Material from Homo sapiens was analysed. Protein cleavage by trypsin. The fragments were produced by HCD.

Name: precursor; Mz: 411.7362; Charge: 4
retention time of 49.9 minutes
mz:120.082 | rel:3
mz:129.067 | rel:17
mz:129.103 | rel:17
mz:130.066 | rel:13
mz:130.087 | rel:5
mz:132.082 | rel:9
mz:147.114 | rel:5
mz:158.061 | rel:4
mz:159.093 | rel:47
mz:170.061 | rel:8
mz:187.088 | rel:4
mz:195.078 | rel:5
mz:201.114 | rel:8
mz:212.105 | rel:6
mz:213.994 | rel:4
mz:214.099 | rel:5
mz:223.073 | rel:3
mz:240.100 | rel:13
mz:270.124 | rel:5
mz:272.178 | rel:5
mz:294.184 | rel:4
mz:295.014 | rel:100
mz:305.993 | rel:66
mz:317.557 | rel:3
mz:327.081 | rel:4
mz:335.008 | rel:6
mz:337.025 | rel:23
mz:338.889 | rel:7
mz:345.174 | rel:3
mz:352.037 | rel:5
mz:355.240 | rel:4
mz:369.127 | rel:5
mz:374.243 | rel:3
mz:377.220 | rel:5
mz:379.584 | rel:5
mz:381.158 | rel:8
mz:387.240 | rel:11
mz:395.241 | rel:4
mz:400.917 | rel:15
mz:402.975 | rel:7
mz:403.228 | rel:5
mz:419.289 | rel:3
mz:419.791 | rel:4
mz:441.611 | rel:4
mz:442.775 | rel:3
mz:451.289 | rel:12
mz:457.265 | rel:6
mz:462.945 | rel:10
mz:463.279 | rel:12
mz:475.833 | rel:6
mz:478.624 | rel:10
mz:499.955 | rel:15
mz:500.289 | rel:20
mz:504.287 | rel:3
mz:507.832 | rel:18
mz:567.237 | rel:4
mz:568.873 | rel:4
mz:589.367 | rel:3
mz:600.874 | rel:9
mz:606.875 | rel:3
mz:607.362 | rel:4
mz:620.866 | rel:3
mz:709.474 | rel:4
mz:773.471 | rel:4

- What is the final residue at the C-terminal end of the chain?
  That is lysine (K).

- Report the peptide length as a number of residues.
  It contains 12 residues.

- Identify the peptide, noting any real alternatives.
  EQWWLKLRPLM(+15.99)K
Probability: 0.99

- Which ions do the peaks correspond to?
  147.11: y1; 504.29: y4; 773.47: y6; 387.24: y6(2+); 451.29: y7(2+); 507.83: y8(2+); 338.89: y8(3+); 600.87: y9(2+); 400.92: y9(3+); 462.95: y10(3+); 129.10: y1-H2O; 130.09: y1-NH3; 709.47: y6-CH4SO; 355.24: y6-CH4SO(2+); 419.29: y7-CH4SO(2+); 442.78: y7-NH3(2+); 475.83: y8-CH4SO(2+); 568.87: y9-CH4SO(2+); 240.10: b2-H2O; 159.09: imm W; 463.28: y10(3+) iso1

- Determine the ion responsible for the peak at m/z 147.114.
  It is y1 at m/z 147.114: the last residue (K), charge 1+.

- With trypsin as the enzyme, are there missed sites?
  Yes: after K6 (1 in all).